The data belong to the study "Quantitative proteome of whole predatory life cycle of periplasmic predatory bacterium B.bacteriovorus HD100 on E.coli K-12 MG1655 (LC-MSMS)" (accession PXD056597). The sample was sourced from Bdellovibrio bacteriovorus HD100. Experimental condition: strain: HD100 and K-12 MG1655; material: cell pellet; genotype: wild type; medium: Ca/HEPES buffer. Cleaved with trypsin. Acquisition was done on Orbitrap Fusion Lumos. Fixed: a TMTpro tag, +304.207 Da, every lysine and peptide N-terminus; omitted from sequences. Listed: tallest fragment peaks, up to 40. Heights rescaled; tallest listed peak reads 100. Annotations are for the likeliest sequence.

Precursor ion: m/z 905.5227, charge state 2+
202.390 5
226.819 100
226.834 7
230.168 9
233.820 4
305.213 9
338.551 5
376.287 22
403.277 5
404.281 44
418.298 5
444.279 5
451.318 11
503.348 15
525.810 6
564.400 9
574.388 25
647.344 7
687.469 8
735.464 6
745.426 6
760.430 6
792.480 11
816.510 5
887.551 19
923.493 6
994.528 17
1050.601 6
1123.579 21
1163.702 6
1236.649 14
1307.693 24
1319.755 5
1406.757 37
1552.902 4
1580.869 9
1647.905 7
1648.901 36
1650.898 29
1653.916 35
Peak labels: 305.21 [cleaved tag] | 376.29 [a1] | 404.28 [b1] | 503.35 [b2] | 574.39 [b3] | 647.34 [y6] | 687.47 [b4] | 760.43 [y7] | 816.51 [b5] | 887.55 [b6] | 923.49 [y8] | 994.53 [y9] | 1050.60 [b7] | 1123.58 [y10] | 1163.70 [b8] | 1236.65 [y11] | 1307.69 [y12] | 1319.76 [b10-H2O] | 1406.76 [y13]
Putative peptide: VVALEAYLSSLNAR [99%]
Modifications: only the fixed ones
Elemental formula: C75[13C]7H137N19[15N]2O24
Mass error: -0.7 ppm
Matched intensity: 48%
Protein match: Uncharacterized protein (Bd1797, Q6MM47)
Residues: 292-305
Protein's organism: Bdellovibrio bacteriovorus
Neutral mass: 1809.031 Da